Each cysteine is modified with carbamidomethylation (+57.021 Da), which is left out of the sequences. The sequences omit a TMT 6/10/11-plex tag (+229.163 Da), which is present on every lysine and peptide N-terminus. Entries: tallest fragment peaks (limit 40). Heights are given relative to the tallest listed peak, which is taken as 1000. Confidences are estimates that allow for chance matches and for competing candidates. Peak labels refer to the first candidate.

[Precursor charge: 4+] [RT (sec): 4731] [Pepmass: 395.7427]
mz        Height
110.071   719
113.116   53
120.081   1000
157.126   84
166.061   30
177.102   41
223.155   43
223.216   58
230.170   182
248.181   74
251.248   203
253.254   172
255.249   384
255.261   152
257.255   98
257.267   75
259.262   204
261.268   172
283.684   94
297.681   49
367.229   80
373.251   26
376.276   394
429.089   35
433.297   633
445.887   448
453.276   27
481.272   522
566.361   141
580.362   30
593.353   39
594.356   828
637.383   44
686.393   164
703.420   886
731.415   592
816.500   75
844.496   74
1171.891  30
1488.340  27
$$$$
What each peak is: y1 +K at 376.276, y2 +G at 433.297, y3 +F at 580.362, y4 +G at 637.383, b1 +H at 367.229, b2 +N at 481.272, b3 +L at 594.356, b3++ at 297.681, b4 +H at 731.415, b5 +L at 844.496, a2 at 453.276, a3 at 566.361, a4 at 703.420, a5 at 816.500, Imm-H at 110.071, Imm-F at 120.081, tag ion at 230.170
Putative IDs: {"HNLHLVGFGK": 0.99}
Precursor error: +1.1 ppm
Share of listed intensity explained: 70%
Precursor neutral mass: 1578.942 Da

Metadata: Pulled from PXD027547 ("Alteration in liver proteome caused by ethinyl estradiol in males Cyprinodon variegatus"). Taxon: Cyprinodon variegatus. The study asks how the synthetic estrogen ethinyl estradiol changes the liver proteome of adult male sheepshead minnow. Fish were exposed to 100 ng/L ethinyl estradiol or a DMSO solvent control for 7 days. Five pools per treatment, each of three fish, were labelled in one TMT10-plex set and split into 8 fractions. Proteolytic enzyme: trypsin. Analysis was carried out on LTQ Orbitrap Elite.